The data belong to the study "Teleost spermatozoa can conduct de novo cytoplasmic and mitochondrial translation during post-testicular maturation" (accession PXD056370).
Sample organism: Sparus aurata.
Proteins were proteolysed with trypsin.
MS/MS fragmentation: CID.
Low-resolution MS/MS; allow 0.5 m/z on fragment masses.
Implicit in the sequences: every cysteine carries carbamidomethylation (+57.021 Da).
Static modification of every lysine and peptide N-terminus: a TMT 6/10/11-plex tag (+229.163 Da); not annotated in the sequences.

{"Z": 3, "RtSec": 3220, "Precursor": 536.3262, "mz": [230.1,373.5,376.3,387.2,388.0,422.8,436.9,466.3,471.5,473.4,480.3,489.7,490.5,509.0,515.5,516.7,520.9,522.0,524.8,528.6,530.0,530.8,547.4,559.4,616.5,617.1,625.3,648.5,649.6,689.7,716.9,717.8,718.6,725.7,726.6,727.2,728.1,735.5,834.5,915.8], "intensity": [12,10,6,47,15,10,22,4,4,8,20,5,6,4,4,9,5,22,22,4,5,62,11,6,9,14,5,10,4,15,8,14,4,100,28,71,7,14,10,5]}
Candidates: {"KGEVSTGNK": "99%"}
PTMs: only the fixed ones
Explained intensity: 29%
Taxon: Sparus aurata
Precursor neutral mass: 1605.957 Da
Ion assignments:
| m/z | ion |
|---|---|
| 376.3 | y1 |
| 387.2 | b3(2+) |
| 436.9 | b4(2+) |
| 471.5 | b5-H2O(2+) |
| 480.3 | b5(2+) |
| 490.5 | y2 |
| 522.0 | b6-H2O(2+) |
| 547.4 | y3 |
| 616.5 | b8(2+) or a2 |
| 648.5 | y4 |
| 649.6 | y4 iso1 |
| 735.5 | y5 |
| 834.5 | y6 |